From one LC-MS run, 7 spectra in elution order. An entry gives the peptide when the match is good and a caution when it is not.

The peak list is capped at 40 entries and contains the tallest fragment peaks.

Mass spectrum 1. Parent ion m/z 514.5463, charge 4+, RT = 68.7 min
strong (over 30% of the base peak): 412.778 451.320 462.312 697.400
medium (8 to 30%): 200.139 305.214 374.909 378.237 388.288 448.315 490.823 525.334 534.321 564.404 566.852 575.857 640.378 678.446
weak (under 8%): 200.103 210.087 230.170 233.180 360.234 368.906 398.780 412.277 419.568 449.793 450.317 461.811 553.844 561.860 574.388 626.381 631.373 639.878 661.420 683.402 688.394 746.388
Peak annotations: 305.214: tag ion, 412.778: b2++, 451.320: y1, 462.312: b3++, 490.823: b4++, 525.334: b5-H3PO4++, 564.404: y2, 575.857: b6-H3PO4++, 640.378: b7-H3PO4++, 661.420: y3-NH3, 678.446: y3, 697.400: b8-H3PO4++, 746.388: b8++
Candidate peptides:
* (tmtpro)-SK(tmtpro)VGS(ph)TENIK(tmtpro) (90%)
* (tmtpro)-SK(tmtpro)VGST(ph)ENIK(tmtpro) (5%)
Positional isomers that this scan does not fully resolve.
Chemical formula: C68[13C]21H155N16[15N]6O29P | Calculated mass: 2054.1595 Da | Precursor error: -1.6 ppm | Matched intensity: 66% | Residues the ladder does not order: S1-K2, S5-E7

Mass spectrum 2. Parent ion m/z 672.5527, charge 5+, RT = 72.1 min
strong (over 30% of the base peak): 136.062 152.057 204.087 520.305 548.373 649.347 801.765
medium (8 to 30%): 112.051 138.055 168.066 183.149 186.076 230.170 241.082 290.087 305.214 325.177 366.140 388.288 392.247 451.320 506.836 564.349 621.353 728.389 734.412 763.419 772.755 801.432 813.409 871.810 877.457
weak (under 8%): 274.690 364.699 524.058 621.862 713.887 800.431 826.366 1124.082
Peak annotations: 305.214: tag ion, 392.247: b1, 451.320: y1, 506.836: y3++, 520.305: b2, 564.349: y4++, 621.353: a3, 621.862: y5++, 649.347: b3, 713.887: y7-H3PO4++, 728.389: b4-H2O, 763.419: y8-H3PO4++
Candidate peptides:
* (tmtpro)-SQEPISNDQK(tmtpro)VS(ph)DDDK(tmtpro)EK(tmtpro) (90%)
* (tmtpro)-SQEPIS(ph)NDQK(tmtpro)VSDDDK(tmtpro)EK(tmtpro) (5%)
Positional isomers that this scan does not fully resolve.
Chemical formula: C115[13C]28H237N28[15N]8O52P | Calculated mass: 3357.7447 Da | Precursor error: -5.2 ppm | Matched intensity: 31% | Residues the ladder does not order: P4-D13, K16-E17

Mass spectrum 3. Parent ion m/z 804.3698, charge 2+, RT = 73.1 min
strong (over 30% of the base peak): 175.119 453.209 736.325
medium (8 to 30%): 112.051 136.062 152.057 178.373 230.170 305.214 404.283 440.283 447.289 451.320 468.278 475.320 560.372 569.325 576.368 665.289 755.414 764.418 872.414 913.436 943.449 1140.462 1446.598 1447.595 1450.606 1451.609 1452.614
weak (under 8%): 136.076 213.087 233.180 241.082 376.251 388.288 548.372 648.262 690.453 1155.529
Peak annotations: 136.076: immonium Y, 175.119: y1, 213.087: int PD, 305.214: tag ion, 440.283: a1, 453.209: y3, 468.278: b1, 569.325: b2, 648.262: y5-NH3, 665.289: y5, 736.325: y6, 872.414: b5, 943.449: b6, 1140.462: y10, 1155.529: b8
Candidate peptides:
* (tmtpro)-YTMGDAPDYDR (99%)
Chemical formula: C63[13C]7H103N15[15N]2O24S | Calculated mass: 1606.7258 Da | Precursor error: -0.5 ppm | Matched intensity: 51% | Residues the ladder does not order: M3-D5, P7-D8, Y9-D10

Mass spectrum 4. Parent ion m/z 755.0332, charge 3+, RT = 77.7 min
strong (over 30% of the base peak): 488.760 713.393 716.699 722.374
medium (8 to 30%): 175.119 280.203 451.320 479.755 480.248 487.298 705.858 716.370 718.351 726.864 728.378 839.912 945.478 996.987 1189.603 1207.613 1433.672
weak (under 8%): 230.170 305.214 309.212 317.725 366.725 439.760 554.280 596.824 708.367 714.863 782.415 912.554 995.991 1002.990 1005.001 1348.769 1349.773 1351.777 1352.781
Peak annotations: 175.119: y1, 305.214: tag ion, 309.212: b2++, 366.725: b3++, 479.755: b5-H2O++, 480.248: b5-NH3++, 487.298: y4, 488.760: b5++, 554.280: b6++, 713.393: y6, 722.374: p-H3PO4+++, 726.864: b9-H3PO4++, 782.415: y7-H3PO4, 839.912: b11-H3PO4++, 945.478: y8-H3PO4, 1189.603: y10-H3PO4, 1433.672: y12-H3PO4
Candidate peptides:
* (tmtpro)-RRDEDMLYS(ph)PELAQR (99%)
Chemical formula: C86[13C]7H153N26[15N]2O33PS | Calculated mass: 2262.0789 Da | Precursor error: -0.5 ppm | Matched intensity: 58% | Residues the ladder does not order: R1-R2, E4-D5, L7-S9, P10-E11, L12-Q14

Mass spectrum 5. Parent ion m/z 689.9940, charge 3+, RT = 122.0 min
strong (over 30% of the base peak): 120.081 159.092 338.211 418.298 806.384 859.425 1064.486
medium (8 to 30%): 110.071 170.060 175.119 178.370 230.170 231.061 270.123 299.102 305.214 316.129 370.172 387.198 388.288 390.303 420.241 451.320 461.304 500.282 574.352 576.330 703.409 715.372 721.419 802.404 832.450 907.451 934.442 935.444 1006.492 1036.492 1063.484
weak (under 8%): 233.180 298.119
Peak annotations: 120.081: immonium F, 175.119: y1, 305.214: tag ion, 370.172: y3-NH3, 387.198: y3, 390.303: a1, 418.298: b1, 500.282: y4, 574.352: b3-H3PO4, 715.372: y6, 721.419: b4-H3PO4, 802.404: y7, 859.425: y8, 1006.492: y9
Candidate peptides:
* (tmtpro)-ISS(ph)FENFGSSQLPDR (70%)
* (tmtpro)-IS(ph)SFENFGSSQLPDR (30%)
Positional isomers that this scan does not fully resolve.

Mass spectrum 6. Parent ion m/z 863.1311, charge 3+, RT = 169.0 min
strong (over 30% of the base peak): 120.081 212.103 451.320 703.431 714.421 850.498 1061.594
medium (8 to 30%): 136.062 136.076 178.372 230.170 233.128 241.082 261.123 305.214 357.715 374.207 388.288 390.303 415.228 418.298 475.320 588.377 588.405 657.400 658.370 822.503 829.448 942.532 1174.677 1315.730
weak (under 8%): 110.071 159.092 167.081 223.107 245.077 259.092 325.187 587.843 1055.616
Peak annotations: 110.071: immonium H, 120.081: immonium F, 136.076: immonium Y, 212.103: int PN, 233.128: int PY-CO, 261.123: int PY, 305.214: tag ion, 325.187: int PNL, 357.715: y4-H3PO4++, 374.207: int LPY, 390.303: a1, 415.228: y5-H3PO4++, 418.298: b1, 451.320: y1, 475.320: b2, 588.377: y2, 588.405: b3, 657.400: y3-H3PO4, 658.370: y9-H3PO4++, 703.431: b4, 714.421: y4-H3PO4, 822.503: a5, 829.448: y5-H3PO4, 850.498: b5, 942.532: y6-H3PO4, 1055.616: y7-H3PO4, 1061.594: b7, 1174.677: b8, 1315.730: y9-H3PO4
Candidate peptides:
* (tmtpro)-LGLDFPNLPYLIDGS(ph)HK(tmtpro) (99%)
Chemical formula: C105[13C]14H186N23[15N]4O34P | Calculated mass: 2586.3744 Da | Precursor error: -1.1 ppm | Matched intensity: 86% | Residues the ladder does not order: P6-N7, P9-S15

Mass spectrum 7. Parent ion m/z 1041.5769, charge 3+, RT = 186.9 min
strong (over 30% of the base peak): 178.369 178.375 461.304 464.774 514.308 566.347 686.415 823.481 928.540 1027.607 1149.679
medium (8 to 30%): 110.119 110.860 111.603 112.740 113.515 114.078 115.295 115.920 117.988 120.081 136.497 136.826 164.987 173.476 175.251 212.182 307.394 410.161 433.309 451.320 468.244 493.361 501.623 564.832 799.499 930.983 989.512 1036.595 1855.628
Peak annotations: 120.081: immonium F, 433.309: a2, 451.320: y1, 461.304: b2, 468.244: int PQIE, 566.347: y2, 686.415: b4, 799.499: b5, 823.481: y5, 928.540: b6, 1027.607: b7, 1036.595: y7, 1149.679: y8
Candidate peptides:
* (tmtpro)-GVPQIEVTFDIDANGILNVSAVDK(tmtpro) (90%)
Chemical formula: C127[13C]14H230N30[15N]4O44 | Calculated mass: 3121.7156 Da | Precursor error: -2.2 ppm | Matched intensity: 44% | Residues the ladder does not order: G1-V2, P3-Q4, T8-I16, N18-V19, S20-V22

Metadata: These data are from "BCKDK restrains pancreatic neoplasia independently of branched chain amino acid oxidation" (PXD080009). The sample analysed here came from Mus musculus. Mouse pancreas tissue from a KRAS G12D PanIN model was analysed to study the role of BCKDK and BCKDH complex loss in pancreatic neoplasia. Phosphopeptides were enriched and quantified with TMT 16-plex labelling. Pancreas ground under liquid nitrogen, lysed with SDC, S-trap tryptic digestion, TMTpro 16-plex labelling, Fe-NTA phosphopeptide enrichment, nanoLC Orbitrap Fusion Lumos with FAIMS, DDA hrMS2. Conditions of this sample: material: pancreas tissue; extract: phosphopeptide enrichment (Fe-NTA). Digestion was done with trypsin. Instrument: Orbitrap Fusion Lumos; fragmentation: HCD.